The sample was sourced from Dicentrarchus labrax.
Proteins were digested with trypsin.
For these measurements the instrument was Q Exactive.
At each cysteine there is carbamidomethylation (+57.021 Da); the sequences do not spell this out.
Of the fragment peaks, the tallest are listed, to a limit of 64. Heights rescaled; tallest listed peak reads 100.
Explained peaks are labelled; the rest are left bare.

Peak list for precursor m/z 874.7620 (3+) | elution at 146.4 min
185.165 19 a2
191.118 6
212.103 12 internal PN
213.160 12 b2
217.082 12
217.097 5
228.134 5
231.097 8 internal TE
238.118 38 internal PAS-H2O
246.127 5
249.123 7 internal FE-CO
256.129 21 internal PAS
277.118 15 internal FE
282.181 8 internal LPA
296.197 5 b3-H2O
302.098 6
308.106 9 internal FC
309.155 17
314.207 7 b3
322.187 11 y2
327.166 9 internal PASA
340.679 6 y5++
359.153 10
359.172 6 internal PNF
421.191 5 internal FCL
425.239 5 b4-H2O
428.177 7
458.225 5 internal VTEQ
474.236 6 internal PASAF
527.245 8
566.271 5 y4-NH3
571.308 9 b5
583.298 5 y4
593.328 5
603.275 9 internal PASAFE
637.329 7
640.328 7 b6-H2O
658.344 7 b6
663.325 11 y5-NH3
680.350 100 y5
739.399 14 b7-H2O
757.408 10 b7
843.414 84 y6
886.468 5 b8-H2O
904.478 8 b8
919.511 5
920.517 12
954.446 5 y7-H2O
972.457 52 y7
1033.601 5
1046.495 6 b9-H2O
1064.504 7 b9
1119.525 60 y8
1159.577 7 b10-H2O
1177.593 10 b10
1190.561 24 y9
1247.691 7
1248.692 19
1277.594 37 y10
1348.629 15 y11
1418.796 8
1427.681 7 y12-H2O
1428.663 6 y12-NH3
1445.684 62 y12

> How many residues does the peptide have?
Residue count: 22.

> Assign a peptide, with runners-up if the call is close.
- LVTEQSVFCLPASAFEYPNFFR, firm, 99%

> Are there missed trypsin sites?
Zero.

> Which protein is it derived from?
Tyrosine aminotransferase (tat, A0A8P4GPP5), residues 454 to 475.

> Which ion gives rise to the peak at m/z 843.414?
The ion y6 accounts for m/z 843.414: the last 6 residues (YPNFFR), charge 1+.

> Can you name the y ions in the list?
y2, y4, y5, y6, y7, y8, y9, y10, y11 and y12.